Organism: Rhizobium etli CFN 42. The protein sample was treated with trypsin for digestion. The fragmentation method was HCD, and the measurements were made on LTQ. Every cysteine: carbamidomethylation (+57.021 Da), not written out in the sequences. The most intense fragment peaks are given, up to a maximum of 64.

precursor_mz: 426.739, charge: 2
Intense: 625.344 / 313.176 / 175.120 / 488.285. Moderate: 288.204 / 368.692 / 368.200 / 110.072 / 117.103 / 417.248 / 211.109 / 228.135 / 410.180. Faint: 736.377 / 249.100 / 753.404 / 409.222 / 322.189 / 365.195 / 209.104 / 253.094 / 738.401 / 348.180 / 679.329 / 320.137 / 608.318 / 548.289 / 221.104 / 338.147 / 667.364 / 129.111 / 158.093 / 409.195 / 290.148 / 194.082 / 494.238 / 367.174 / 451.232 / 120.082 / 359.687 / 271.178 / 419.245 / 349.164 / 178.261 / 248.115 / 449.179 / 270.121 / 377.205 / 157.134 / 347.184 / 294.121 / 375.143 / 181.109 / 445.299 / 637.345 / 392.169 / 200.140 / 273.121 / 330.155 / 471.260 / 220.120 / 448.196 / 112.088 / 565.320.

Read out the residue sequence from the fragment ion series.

Neutral precursor mass: 851.463 Da, from m/z 426.739 at charge 2+.

y series (read from the C-terminus; start 19.018, water plus a proton):
y1 175.120: +156.102 = R
y2 288.204: +113.084 = L/I
y3 417.248: +129.044 = E
y4 488.285: +71.037 = A
y5 625.344: +137.059 = H
y6 753.404: +128.060 = Q
MH+ - last y ion: 99.07 = V

Reading from the N-terminal end, the b series starts at a proton (1.007):
b2 228.135: +227.128 = maybe A + R, or L/I + N, or Q + V; order not shown
b3 365.195: +137.060 = H

The spectrum is assigned to VQHAELR, calculated mass 851.461 Da. The mass differences alone cannot distinguish L from I.

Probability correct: 99%
Ion assignments:
| m/z | ion |
|---|---|
| 625.344 | y5 |
| 313.176 | y5^2 |
| 175.120 | y1 |
| 488.285 | y4 |
| 288.204 | y2 |
| 368.692 | y6-NH3^2 |
| 368.200 | y6-H2O^2 |
| 110.072 | immonium H |
| 417.248 | y3 |
| 211.109 | b2-NH3 |
| 228.135 | b2 |
| 736.377 | y6-NH3 |
| 753.404 | y6 |
| 365.195 | b3 |
| 209.104 | int HA |
| 320.137 | int HAE-H2O |
| 608.318 | y5-NH3 |
| 338.147 | int HAE |
| 158.093 | y1-NH3 |
| 451.232 | int HAEL |
| 271.178 | y2-NH3 |
| 377.205 | y6^2 |
| 347.184 | b3-H2O |
| 181.109 | int HA-CO |
| 200.140 | a2 |
| 471.260 | y4-NH3 |
| 112.088 | immonium R-NH3 |